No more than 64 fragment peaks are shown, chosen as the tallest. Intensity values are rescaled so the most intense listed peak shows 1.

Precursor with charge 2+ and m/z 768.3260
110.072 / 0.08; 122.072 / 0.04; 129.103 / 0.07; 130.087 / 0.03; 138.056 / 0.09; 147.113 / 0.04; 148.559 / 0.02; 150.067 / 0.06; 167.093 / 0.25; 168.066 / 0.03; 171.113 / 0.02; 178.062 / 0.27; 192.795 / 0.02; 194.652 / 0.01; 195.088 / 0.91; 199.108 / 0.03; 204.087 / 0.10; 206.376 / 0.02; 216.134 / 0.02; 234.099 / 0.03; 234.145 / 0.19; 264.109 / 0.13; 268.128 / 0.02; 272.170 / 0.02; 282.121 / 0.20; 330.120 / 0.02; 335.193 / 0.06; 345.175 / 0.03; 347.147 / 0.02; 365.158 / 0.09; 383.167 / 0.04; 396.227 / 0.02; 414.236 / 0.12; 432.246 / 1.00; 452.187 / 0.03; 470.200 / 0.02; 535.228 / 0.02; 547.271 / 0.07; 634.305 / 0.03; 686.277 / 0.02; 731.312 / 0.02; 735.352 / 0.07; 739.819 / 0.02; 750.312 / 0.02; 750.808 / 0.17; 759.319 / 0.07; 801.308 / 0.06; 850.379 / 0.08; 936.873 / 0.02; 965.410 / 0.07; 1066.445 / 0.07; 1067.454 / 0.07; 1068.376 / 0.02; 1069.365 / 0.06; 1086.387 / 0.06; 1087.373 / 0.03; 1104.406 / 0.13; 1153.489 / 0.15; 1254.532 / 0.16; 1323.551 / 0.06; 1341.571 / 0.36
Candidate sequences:
  GHSTSTDDTSDPTSK, almost certain, 99%
Precursor mass error: -0.6 ppm | Matched intensity: 81% | Backbone bonds with an ion: 14 of 14 | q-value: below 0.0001 | Protein match: Carboxypeptidase D (Cpd, O89001) | Position in protein: 885-899 | Taxon: Mus musculus | Measured neutral mass: 1534.637 Da
Fragment matches:
110.072 / 0.08 "imm H"; 122.072 / 0.04 "none"; 129.103 / 0.07 "y1-H2O"; 130.087 / 0.03 "y1-NH3"; 138.056 / 0.09 "none"; 147.113 / 0.04 "y1"; 148.559 / 0.02 "none"; 150.067 / 0.06 "none"; 167.093 / 0.25 "a2"; 168.066 / 0.03 "none"; 171.113 / 0.02 "internal-PT-CO"; 178.062 / 0.27 "none"; 192.795 / 0.02 "none"; 194.652 / 0.01 "none"; 195.088 / 0.91 "b2"; 199.108 / 0.03 "internal-PT"; 204.087 / 0.10 "none"; 206.376 / 0.02 "none"; 216.134 / 0.02 "y2-H2O"; 234.099 / 0.03 "none"; 234.145 / 0.19 "y2"; 264.109 / 0.13 "b3-H2O"; 268.128 / 0.02 "none"; 272.170 / 0.02 "none"; 282.121 / 0.20 "b3"; 330.120 / 0.02 "none"; 335.193 / 0.06 "y3"; 345.175 / 0.03 "none"; 347.147 / 0.02 "none"; 365.158 / 0.09 "b4-H2O"; 383.167 / 0.04 "b4"; 396.227 / 0.02 "none"; 414.236 / 0.12 "y4-H2O"; 432.246 / 1.00 "y4"; 452.187 / 0.03 "b5-H2O"; 470.200 / 0.02 "b5"; 535.228 / 0.02 "none"; 547.271 / 0.07 "y5"; 634.305 / 0.03 "y6"; 686.277 / 0.02 "b7"; 731.312 / 0.02 "y14-NH3(2+)"; 735.352 / 0.07 "y7"; 739.819 / 0.02 "y14(2+)"; 750.312 / 0.02 "none"; 750.808 / 0.17 "none"; 759.319 / 0.07 "precursor-H2O(2+)"; 801.308 / 0.06 "b8"; 850.379 / 0.08 "y8"; 936.873 / 0.02 "none"; 965.410 / 0.07 "y9"; 1066.445 / 0.07 "y10"; 1067.454 / 0.07 "y10 13C"; 1068.376 / 0.02 "none"; 1069.365 / 0.06 "none"; 1086.387 / 0.06 "b11-H2O"; 1087.373 / 0.03 "none"; 1104.406 / 0.13 "b11"; 1153.489 / 0.15 "y11"; 1254.532 / 0.16 "y12"; 1323.551 / 0.06 "y13-H2O"; 1341.571 / 0.36 "y13"

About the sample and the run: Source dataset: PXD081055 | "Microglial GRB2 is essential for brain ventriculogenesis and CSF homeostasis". The sample material stems from Mus musculus. Recorded for this sample: material: whole brain; genotype: wild type (Grb2 fl/fl control). Digestion: trypsin. Mass spectrometer: Q Exactive Plus. Fragmentation method: HCD.